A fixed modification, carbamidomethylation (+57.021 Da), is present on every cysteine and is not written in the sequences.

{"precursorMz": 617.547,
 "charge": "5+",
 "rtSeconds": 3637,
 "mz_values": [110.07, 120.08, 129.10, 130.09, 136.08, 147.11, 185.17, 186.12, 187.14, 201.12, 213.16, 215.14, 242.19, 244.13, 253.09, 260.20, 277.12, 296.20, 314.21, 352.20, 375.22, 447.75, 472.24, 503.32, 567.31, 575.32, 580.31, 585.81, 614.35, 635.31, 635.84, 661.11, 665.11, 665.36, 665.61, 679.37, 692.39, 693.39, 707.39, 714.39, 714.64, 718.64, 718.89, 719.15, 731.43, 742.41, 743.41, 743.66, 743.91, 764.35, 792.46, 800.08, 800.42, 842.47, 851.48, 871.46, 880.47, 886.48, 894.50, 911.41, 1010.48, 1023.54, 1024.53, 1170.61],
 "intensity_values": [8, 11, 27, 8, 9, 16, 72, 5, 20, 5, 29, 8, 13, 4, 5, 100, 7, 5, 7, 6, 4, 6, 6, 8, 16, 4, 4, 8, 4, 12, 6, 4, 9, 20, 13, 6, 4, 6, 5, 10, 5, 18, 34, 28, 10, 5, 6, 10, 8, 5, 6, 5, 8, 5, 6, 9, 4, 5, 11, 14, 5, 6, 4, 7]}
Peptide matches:
- IVTLHDIIHTEKSLTLVFEYLDKDLK (99%)
Observed mass: 3082.699 Da; Residues whose order the peaks leave open: I1-V2, H5-D6, I8-K12, S13-L14, L16-V17, L21-D22
Peak labels:
- 110.07: H immonium
- 120.08: F immonium
- 129.10: y1-H2O
- 130.09: y1-NH3
- 136.08: Y immonium
- 147.11: y1
- 185.17: a2
- 187.14: TL-CO internal
- 201.12: VT internal
- 213.16: b2
- 215.14: TL internal
- 242.19: y2-H2O
- 244.13: DK internal
- 253.09: HD internal
- 260.20: y2
- 277.12: FE internal
- 296.20: b3-H2O
- 314.21: b3
- 352.20: TLH internal
- 375.22: y3
- 447.75: y7++
- 472.24: LDKD internal
- 503.32: y4
- 585.81: y9++
- 679.37: b6
- 692.39: b12-NH3++
- 731.43: y6
- 742.41: y12++
- 792.46: b7
- 842.47: y14++
- 851.48: b15++
- 886.48: y22+++
- 894.50: y7
- 1023.54: y8
- 1170.61: y9

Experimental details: The sample derives from Homo sapiens. Method used for fragmentation: HCD.